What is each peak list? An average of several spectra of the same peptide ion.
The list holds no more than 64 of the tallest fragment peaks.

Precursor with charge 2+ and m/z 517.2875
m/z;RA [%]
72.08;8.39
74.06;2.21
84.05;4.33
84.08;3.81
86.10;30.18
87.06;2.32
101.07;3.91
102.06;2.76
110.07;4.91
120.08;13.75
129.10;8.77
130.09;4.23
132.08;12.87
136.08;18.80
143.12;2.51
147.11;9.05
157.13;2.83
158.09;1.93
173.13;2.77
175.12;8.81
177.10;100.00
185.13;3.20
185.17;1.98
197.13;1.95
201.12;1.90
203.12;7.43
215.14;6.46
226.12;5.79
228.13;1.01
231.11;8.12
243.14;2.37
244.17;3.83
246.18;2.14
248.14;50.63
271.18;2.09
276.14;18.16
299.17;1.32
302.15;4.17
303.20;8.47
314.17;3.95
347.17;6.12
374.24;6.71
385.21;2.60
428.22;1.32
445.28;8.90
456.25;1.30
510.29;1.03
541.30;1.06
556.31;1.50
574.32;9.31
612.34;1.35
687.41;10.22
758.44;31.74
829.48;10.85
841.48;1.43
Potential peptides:
* [+57.0215]-FAALEAAGVK	0.99
Elemental formula: C47H76N12O14
Calculated monoisotopic mass: 1032.5604 Da
Explained intensity: 78%
Protein's organism: Escherichia coli
Order not shown by the fragments: none
Labelled peaks: {"177.10": "a1", "248.14": "a2", "758.44": "y8", "86.10": "Imm-L/I", "276.14": "b2", "120.08": "Imm-F", "829.48": "y9", "687.41": "y7", "574.32": "y6", "147.11": "y1", "445.28": "y5", "129.10": "y1-H2O", "303.20": "y3", "72.08": "Imm-V", "374.24": "y4", "215.14": "LE-CO internal", "347.17": "b3", "84.05": "Imm-E-H2O", "130.09": "y1-NH3", "314.17": "ALE internal", "84.08": "Imm-K-NH3", "185.13": "AL internal", "157.13": "AL-CO internal", "102.06": "Imm-E", "385.21": "AALE internal", "243.14": "LE internal", "246.18": "y2", "556.31": "y6-H2O", "299.17": "AAGV internal", "228.13": "AGV internal"}

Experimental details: Source organism: Escherichia coli. Fragmentation: HCD.